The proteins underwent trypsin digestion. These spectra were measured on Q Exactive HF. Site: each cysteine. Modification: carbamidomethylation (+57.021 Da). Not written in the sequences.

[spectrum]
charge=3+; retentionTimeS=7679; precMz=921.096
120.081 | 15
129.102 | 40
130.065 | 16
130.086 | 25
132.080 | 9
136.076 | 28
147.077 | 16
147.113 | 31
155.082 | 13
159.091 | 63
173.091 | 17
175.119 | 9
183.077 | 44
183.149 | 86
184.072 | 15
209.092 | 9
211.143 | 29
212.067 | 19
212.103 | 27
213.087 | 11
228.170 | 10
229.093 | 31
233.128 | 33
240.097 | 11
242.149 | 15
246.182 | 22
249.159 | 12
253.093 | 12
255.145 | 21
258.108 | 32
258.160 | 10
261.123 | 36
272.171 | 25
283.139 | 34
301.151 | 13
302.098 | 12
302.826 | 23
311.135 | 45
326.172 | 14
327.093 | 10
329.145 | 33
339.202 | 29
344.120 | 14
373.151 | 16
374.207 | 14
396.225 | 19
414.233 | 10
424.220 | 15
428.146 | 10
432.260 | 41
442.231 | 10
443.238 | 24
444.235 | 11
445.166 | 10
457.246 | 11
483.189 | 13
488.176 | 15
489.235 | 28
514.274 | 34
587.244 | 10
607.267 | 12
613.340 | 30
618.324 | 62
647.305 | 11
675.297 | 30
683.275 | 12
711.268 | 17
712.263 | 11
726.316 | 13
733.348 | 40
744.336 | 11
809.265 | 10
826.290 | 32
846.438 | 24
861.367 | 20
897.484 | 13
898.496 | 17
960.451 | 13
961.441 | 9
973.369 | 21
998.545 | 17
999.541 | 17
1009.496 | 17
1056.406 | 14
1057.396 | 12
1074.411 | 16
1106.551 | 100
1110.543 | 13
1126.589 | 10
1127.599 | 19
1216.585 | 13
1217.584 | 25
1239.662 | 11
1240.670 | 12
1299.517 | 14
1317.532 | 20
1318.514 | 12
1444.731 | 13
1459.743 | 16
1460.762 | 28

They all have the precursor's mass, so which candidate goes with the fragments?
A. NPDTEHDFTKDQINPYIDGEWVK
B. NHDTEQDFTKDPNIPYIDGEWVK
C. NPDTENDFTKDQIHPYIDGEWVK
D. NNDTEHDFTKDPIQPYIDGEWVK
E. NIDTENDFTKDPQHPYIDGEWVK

D, i.e. NNDTEHDFTKDPIQPYIDGEWVK.

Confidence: secure
Fragment annotation: 120.081 [immonium F] | 129.102 [y1-H2O+] | 130.086 [y1-NH3+] | 136.076 [immonium Y] | 147.113 [y1+] | 159.091 [immonium W] | 212.067 [b2-NH3+] | 228.170 [y2-H2O+] | 229.093 [b2+] | 246.182 [y2+] | 301.151 [y5-NH3++] | 302.098 [internal-DGE] | 326.172 [internal-DPI] | 327.093 [b3-NH3+] | 339.202 [internal-PIQ] | 344.120 [b3+] | 373.151 [internal-GEW] | 374.207 [internal-PYI] | 428.146 [b4-NH3+] | 432.260 [y3+] | 445.166 [b4+] | 488.176 [internal-DGEW] | 489.235 [internal-PYID] | 618.324 [y5+] | 675.297 [internal-PYIDGE] | 683.275 [a6+] | 711.268 [b6+] | 733.348 [y6+] | 809.265 [b7-NH3+] | 826.290 [b7+] | 846.438 [y7+] | 973.369 [b8+] | 1009.496 [y8+] | 1056.406 [b9-H2O+] | 1057.396 [b9-NH3+] | 1074.411 [b9+] | 1106.551 [y9+] | 1217.584 [y10-NH3+] | 1299.517 [b11-H2O+] | 1317.532 [b11+] | 1444.731 [y12+]
Further peaks fit a co-eluting peptide: EAGAIVSDFTGNHGYLQTGNIVAGNPR/3 at m/z 920.12, with 175.119 [y1+] | 258.108 [b3+] | 272.171 [y2+] | 329.145 [b4+] | 442.231 [b5+] | 443.238 [y4+] | 514.274 [y5+] | 613.340 [y6+] | 897.484 [y9+] | 1126.589 [y11+]